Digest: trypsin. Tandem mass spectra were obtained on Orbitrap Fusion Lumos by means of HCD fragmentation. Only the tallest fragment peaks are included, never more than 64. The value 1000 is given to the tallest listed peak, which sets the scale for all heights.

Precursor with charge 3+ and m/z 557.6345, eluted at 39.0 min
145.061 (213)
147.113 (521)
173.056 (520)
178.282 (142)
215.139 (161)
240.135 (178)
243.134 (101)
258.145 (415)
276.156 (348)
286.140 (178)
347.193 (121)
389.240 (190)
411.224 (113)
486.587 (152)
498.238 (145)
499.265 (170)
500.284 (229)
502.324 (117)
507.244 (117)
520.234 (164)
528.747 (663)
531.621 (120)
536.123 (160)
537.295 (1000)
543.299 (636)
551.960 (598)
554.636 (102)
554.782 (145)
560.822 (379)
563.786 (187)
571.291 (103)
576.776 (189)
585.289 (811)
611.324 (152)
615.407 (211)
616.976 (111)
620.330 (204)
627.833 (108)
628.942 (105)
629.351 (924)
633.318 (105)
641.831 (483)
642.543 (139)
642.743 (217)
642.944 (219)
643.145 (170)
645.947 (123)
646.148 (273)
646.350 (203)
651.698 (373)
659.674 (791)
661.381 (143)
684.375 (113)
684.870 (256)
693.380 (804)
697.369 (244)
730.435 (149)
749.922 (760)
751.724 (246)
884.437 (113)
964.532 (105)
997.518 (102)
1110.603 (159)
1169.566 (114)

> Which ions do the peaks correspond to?
y1 = 147.113, y2 = 276.156, y3 = 389.240, y4 = 502.324, y5 = 615.407, y6 = 730.435, y8 = 964.532, y9++ = 560.822, y10++ = 629.351, y11++ = 693.380, y12++ = 749.922, y12+++ = 500.284, b1 = 173.056, b2 = 286.140, b8++ = 528.747, b9 = 1169.566, b9++ = 585.289, b10++ = 641.831, y11-H2O++ = 684.375, y11-NH3++ = 684.870, b8-NH3++ = 520.234, b9-NH3++ = 576.776, b10-NH3++ = 633.318, a1 = 145.061, a2 = 258.145, precursor-NH3+++ = 551.960, internal LE-CO = 215.139, internal LE = 243.134

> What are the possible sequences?
(carb)-ELQHRYADLLLEK
Probability correct: 0.90